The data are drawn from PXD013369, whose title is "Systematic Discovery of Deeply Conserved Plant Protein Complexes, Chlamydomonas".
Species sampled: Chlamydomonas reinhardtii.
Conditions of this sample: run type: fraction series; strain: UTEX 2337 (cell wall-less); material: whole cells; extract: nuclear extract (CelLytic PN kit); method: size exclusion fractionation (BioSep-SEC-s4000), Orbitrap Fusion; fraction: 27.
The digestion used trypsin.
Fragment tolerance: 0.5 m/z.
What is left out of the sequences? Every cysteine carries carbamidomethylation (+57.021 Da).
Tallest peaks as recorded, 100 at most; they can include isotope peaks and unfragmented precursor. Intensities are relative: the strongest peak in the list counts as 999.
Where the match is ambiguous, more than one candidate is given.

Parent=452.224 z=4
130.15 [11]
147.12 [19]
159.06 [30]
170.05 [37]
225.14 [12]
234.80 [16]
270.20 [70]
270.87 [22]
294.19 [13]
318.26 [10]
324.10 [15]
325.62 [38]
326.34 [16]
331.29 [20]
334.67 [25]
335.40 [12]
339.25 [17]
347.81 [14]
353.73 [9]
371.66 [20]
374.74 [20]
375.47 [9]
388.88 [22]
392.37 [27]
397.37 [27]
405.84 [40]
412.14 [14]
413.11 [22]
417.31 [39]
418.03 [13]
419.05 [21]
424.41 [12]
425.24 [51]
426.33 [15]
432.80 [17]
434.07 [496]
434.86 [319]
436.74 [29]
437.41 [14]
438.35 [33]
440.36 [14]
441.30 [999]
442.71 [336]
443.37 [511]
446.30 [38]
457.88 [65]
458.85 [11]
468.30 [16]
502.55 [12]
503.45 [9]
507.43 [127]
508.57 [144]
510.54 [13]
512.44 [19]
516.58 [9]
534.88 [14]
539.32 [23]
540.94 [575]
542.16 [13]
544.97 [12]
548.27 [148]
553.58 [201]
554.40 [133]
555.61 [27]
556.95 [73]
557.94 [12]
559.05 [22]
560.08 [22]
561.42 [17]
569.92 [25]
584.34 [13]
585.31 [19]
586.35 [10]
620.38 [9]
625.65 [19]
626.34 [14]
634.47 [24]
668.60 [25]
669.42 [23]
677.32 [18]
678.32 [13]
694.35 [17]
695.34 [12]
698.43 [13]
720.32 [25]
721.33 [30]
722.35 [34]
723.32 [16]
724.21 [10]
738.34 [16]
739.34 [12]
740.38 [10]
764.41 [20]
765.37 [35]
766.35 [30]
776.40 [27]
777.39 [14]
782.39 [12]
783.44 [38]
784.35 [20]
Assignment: WPWSHVVMDEAHALK
Assignment confidence: secure, 99%
Share of listed intensity explained: 18% | Protein match: Uncharacterized protein (CHLRE_02g087600v5, A0A2K3E133) | Protein positions: 545-559 | Neutral mass: 1804.867 Da | Residues whose order the peaks leave open: W3-V6, A11-K15
Identified fragments: 783.44 (y7) | 392.37 (y7²⁺) | 457.88 (y8²⁺) | 507.43 (y9²⁺) | 508.57 (y13³⁺) | 540.94 (y14³⁺) | 569.92 (b9²⁺) | 634.47 (b10²⁺) | 784.35 (y7+i)